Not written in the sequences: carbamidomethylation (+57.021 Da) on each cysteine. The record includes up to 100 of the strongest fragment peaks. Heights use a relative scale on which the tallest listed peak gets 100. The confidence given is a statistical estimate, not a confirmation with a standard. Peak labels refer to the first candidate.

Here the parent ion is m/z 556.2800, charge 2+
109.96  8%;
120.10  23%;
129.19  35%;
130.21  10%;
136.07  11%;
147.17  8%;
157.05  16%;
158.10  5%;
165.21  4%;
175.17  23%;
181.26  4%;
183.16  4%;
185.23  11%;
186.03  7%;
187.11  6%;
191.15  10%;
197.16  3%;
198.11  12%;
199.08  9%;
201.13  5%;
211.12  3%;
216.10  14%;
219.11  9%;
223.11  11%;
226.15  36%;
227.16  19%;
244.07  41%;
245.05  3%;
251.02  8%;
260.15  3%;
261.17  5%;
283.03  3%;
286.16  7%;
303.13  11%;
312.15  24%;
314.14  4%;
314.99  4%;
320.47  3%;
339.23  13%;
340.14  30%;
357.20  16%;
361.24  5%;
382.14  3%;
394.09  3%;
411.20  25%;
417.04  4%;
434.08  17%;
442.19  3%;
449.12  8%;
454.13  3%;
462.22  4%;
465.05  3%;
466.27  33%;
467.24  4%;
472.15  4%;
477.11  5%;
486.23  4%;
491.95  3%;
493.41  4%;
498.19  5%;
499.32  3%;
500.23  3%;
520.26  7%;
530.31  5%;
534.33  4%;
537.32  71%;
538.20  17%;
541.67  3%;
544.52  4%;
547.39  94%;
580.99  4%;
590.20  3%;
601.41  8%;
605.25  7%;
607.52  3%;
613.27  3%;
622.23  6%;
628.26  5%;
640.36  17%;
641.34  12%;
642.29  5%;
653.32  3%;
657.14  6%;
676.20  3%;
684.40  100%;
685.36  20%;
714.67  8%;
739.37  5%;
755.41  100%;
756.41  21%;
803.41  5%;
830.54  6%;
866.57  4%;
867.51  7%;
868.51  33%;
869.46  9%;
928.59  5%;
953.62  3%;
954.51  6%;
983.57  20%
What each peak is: 120.10 = immonium F | 136.07 = immonium Y | 157.05 = y1-H2O | 175.17 = y1 | 216.10 = a2 | 226.15 = b2-H2O | 244.07 = b2 | 286.16 = y2-NH3 | 303.13 = y2 | 339.23 = b3-H2O | 340.14 = b3-NH3 | 357.20 = b3 | 411.20 = b4-NH3 | 466.27 = y3 | 467.24 = y3 13C | 520.26 = y4-NH3 | 537.32 = y4 | 538.20 = y4 13C | 547.39 = precursor-H2O^2 | 628.26 = b6-H2O | 684.40 = y5 | 685.36 = y5 13C | 755.41 = y6 | 756.41 = y6 13C | 868.51 = y7 | 869.46 = y7 13C | 983.57 = y8
Best hit: QDIAFAYQR (strong)
Modified residues: none; Formula: C50H74N14O15; Error: -0.3 ppm; Cleavages seen: 8 of 8; Observed mass: 1110.545 Da; Residues whose order the peaks leave open: none

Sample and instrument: Sample origin: Homo sapiens. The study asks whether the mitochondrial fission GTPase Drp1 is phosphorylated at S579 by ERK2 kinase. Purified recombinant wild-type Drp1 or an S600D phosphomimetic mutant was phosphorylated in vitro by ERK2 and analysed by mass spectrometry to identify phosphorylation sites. Recorded for this sample: material: purified recombinant Drp1 protein; extract: in-gel trypsin digest. The measurements were made on Orbitrap Fusion. Fragments were measured at unit resolution, so match them within 0.5 m/z.